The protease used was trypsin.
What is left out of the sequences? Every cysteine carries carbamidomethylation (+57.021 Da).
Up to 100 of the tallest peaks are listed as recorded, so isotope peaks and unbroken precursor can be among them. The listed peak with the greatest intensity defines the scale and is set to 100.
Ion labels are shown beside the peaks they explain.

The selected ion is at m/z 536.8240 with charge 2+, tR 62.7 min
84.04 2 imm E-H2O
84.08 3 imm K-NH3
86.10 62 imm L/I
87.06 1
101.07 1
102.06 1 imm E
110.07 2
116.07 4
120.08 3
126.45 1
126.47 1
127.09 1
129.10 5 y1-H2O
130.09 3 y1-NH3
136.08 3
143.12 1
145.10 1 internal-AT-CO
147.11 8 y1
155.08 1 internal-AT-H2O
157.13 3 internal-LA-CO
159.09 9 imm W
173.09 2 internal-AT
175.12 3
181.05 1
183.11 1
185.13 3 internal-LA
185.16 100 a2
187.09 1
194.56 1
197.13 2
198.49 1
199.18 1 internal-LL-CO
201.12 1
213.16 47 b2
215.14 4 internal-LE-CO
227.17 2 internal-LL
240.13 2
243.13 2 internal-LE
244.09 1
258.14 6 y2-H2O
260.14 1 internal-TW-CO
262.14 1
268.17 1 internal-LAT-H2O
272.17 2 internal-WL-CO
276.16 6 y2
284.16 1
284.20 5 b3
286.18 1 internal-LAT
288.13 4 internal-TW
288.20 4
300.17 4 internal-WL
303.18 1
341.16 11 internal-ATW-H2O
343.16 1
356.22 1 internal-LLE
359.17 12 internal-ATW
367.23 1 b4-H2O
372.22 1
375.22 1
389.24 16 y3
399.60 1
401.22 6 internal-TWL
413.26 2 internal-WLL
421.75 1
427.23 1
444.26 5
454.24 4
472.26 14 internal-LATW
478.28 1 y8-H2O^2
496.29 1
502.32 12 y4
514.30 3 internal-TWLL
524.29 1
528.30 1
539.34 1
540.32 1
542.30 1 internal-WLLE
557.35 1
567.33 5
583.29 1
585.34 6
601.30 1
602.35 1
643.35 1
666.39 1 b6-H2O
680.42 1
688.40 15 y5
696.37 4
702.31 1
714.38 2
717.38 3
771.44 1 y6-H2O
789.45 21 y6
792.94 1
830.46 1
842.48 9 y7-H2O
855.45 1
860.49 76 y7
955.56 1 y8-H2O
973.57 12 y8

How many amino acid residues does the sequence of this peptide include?
Residues: 9.

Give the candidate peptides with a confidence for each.
1) VLATWLLEK 0.99